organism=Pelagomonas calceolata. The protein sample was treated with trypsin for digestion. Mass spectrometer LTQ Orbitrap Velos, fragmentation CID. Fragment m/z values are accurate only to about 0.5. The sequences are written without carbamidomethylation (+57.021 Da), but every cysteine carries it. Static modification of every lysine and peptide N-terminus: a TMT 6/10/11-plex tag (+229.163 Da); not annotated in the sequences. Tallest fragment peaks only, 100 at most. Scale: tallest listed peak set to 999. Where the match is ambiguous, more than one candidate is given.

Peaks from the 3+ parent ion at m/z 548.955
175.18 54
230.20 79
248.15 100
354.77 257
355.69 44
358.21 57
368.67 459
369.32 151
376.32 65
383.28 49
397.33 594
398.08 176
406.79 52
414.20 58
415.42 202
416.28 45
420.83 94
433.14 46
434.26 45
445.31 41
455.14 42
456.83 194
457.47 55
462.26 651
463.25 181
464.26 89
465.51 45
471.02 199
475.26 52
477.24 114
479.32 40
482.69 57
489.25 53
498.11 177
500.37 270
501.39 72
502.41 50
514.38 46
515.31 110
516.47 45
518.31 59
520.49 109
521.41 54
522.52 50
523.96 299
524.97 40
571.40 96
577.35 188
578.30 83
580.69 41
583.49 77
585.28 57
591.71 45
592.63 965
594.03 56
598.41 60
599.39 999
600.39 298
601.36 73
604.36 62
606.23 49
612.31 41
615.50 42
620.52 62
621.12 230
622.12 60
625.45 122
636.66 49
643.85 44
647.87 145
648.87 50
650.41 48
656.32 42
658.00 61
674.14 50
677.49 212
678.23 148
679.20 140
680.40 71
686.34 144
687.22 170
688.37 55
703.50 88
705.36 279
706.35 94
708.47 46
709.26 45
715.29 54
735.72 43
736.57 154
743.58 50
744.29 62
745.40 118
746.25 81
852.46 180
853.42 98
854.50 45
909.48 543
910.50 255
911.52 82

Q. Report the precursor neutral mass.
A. Neutral mass: 1643.843 Da; formula: (m/z − 1.00728) × 3.

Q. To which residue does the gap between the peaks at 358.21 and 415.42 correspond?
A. Measured gap 57.21 versus residue mass 57.02: a match to glycine (G).

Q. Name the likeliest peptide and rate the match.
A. QGIAHGFQDMGVR (0.99)

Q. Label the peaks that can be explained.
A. b4 (599.39); b9^2 (592.63); y4 (462.26); b6^2 or b2-H2O (397.33); y8 (909.48); b5^2 (368.67); y9^2 (523.96); b4 13C (600.39); y6 (705.36); a3 (500.37); y8 13C (910.50); b11-H2O^2 (677.49); b2 (415.42); b7^2 (471.02); y5 (577.35); y4 13C (463.25); y7 (852.46); b5 (736.57); b11^2 (686.34); y7 13C (853.42); a4 (571.40); y6 13C (706.35); y5 13C (578.30); b1 (358.21); y1 (175.18); b2 13C (416.28); y4-NH3 (445.31)